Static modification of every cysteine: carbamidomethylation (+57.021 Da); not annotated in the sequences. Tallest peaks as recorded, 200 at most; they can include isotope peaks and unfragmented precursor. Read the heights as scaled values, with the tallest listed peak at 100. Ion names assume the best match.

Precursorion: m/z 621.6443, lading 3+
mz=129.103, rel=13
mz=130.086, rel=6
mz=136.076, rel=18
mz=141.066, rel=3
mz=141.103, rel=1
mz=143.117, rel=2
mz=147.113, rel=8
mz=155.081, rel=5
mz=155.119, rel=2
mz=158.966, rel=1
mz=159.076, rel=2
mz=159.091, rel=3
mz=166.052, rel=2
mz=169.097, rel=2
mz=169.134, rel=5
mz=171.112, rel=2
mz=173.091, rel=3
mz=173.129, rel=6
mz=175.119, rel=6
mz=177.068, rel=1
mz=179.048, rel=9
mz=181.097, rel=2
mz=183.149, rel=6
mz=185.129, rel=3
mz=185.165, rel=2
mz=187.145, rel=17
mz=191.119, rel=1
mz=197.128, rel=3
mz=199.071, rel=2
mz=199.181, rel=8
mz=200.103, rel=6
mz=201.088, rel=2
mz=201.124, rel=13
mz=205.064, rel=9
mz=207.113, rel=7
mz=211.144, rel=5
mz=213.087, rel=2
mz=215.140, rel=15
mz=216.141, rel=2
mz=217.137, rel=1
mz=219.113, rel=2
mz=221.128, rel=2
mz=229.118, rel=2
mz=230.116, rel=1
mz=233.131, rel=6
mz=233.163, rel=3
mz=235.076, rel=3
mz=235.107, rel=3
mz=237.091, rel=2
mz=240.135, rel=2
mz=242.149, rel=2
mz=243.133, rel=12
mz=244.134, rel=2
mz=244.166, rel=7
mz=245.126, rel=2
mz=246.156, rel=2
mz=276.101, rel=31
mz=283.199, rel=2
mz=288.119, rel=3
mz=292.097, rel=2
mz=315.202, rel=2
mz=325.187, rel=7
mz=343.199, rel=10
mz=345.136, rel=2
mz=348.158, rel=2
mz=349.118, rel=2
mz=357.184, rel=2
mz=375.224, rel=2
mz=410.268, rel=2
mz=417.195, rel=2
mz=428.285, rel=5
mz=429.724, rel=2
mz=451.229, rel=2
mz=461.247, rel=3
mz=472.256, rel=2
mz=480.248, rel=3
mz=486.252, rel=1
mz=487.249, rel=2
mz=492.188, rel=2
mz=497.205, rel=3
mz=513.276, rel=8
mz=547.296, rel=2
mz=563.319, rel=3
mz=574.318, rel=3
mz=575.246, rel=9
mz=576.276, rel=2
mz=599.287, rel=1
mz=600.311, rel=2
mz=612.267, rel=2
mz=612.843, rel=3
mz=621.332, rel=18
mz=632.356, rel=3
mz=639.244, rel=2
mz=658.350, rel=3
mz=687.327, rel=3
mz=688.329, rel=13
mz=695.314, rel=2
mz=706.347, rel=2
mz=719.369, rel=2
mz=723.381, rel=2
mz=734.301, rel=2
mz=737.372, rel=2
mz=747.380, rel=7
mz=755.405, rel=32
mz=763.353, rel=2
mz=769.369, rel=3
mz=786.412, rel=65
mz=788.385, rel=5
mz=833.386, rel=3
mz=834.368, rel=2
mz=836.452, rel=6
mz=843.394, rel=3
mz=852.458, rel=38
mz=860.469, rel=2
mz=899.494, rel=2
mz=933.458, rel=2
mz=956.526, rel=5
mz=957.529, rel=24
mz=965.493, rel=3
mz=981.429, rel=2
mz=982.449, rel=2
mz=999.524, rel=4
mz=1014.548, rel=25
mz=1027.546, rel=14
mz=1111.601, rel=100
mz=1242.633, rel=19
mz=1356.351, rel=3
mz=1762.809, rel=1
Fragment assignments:
y1 147.113
y3 375.224
y5 632.356
y6 747.380
y7 860.469
y8 957.529
y9 1014.548
y10 1111.601
y11^2 612.843
y14^2 786.412
b2 205.064
b3 292.097
b6 639.244
y1-H2O 129.103
y1-NH3 130.086
y4-H2O 486.252
y4-NH3 487.249
y10-H2O^2 547.296
b2-CH4SO 141.066
b6-CH4SO 575.246
b7-CH4SO 688.329
a2 177.068
parent-CH4SO^3 600.311
internal SEA 288.119
internal EAF 348.158
internal PGPID 480.248
Candidate: M[Oxidation]GSEAFLPGPIDKEVEK 99%
Elemental formula: C82H131N19O28S; Precursor mass error: -1.1 ppm; Share of listed intensity explained: 38%; Bond coverage: 11 of 16; Source protein: Ysc84 actin-binding domain-containing protein (SMACR_08560, A0A8S9A4L9); Position in protein: 111-127; Species: Sordaria macrospora

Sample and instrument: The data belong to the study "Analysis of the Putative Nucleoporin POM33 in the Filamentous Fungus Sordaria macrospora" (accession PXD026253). Sample source (organism): Sordaria macrospora. Digestion of the proteins employed trypsin. Measurements were performed with Q Exactive HF as the instrument. Fragment m/z values are singly charged equivalents where a charge could be assigned, and as recorded otherwise.